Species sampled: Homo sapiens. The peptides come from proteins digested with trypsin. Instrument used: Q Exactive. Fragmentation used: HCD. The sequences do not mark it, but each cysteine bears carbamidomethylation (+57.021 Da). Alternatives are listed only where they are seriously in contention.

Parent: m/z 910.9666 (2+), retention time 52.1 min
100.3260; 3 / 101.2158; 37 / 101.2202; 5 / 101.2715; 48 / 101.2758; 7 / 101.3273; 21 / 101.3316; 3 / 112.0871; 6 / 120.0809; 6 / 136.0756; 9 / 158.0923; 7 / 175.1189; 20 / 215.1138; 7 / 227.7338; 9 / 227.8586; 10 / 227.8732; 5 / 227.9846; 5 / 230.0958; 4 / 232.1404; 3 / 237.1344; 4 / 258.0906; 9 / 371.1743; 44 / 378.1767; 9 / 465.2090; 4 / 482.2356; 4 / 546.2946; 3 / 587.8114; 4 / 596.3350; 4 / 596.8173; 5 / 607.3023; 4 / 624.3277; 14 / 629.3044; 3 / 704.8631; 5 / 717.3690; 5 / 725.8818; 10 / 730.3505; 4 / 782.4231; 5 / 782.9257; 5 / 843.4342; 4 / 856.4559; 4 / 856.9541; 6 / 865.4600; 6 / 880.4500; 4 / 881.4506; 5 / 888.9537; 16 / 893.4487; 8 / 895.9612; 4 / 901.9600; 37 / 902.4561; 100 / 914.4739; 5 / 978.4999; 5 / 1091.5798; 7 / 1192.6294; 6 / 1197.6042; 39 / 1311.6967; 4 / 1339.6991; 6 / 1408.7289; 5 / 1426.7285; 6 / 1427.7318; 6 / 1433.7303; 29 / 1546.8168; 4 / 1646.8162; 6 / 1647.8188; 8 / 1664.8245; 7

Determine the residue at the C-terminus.
Arginine, symbol R.

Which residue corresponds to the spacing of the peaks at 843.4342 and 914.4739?
Delta = 71.0397; match: alanine (A) (residue mass 71.0371).

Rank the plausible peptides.
CPLPRPWALTFSYGR
Conf.: 0.99

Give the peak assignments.
112.0871 = imm R-NH3, 120.0809 = imm F, 136.0756 = imm Y, 158.0923 = y1-NH3, 175.1189 = y1, 215.1138 = y2-NH3, 230.0958 = a2, 232.1404 = y2, 258.0906 = b2, 371.1743 = b3, 378.1767 = y3-NH3, 465.2090 = y4-NH3, 482.2356 = y4, 546.2946 = b9++, 587.8114 = b10-H2O++, 596.3350 = a5, 596.8173 = b10++, 607.3023 = b5-NH3, 624.3277 = b5, 629.3044 = y5, 704.8631 = b12-H2O++, 717.3690 = y12-NH3++, 725.8818 = y12++, 730.3505 = y6, 782.4231 = y13++, 782.9257 = y13++ M+1, 843.4342 = y7, 901.9600 = prec-H2O++, 902.4561 = prec-NH3++, 914.4739 = y8, 978.4999 = b8, 1091.5798 = b9, 1192.6294 = b10, 1197.6042 = y10, 1311.6967 = a11, 1339.6991 = b11, 1408.7289 = b12-H2O, 1426.7285 = b12, 1427.7318 = b12 M+1, 1433.7303 = y12-NH3, 1546.8168 = y13-NH3, 1646.8162 = b14, 1647.8188 = b14 M+1

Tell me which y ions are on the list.
y1, y2, y4, y5, y6, y7, y8, y10, y12 and y13.

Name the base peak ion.
Peak at m/z 902.4561, assigned prec-NH3++: the whole peptide after loss of ammonia.

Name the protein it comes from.
Fructose-bisphosphate aldolase C (ALDOC, P09972), residues 290 to 304.